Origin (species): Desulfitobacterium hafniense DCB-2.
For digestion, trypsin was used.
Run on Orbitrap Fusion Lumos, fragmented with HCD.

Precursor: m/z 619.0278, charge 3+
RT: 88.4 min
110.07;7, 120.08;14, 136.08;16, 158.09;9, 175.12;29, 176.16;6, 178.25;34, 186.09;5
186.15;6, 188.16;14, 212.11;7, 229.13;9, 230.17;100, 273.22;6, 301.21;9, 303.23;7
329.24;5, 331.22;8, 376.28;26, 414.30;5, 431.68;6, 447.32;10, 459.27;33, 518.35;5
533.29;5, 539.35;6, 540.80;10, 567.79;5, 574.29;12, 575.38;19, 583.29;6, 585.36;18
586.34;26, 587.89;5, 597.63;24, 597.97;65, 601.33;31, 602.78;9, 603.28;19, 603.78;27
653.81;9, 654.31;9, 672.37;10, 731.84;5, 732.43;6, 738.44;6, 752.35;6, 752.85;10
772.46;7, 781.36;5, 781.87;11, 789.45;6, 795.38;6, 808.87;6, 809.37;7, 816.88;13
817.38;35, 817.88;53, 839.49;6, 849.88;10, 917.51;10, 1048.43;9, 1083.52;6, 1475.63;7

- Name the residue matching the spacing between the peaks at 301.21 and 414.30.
  The two peaks differ by 113.09; this matches leucine or isoleucine (L/I), residue mass 113.08.

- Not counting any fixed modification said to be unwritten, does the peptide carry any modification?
  The answer is yes: a TMT 6/10/11-plex tag on the N-terminus and a TMT 6/10/11-plex tag on K14.

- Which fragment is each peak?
  376.28 -> y_1 +K(tmt); 447.32 -> y_2 +A; 518.35 -> y_3 +A; 575.38 -> y_4 +G; 738.44 -> y_5 +Y; 839.49 -> y_6 +T; 301.21 -> b_1 +(tmt)-A; 414.30 -> b_2 +L; 585.36 -> b_4 +NG; 732.43 -> b_5 +F; 789.45 -> b_6 +G; 917.51 -> b_7 +Q; 273.22 -> a_1; 120.08 -> Imm-F; 136.08 -> Imm-Y; 230.17 -> intact tag

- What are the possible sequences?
  (tmt)-ALNGFGQVTYGAAK(tmt) (prob. 99%)

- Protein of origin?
  Extracellular solute-binding protein family 5 (Dhaf_2550, B8FV68), residues 306 to 319.

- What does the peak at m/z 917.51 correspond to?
  Peak m/z 917.51 -> b_7: the first 7 residues (ALNGFGQ), charge 1+.

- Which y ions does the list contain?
  y1, y2, y3, y4, y5 and y6.

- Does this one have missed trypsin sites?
  Count: 0.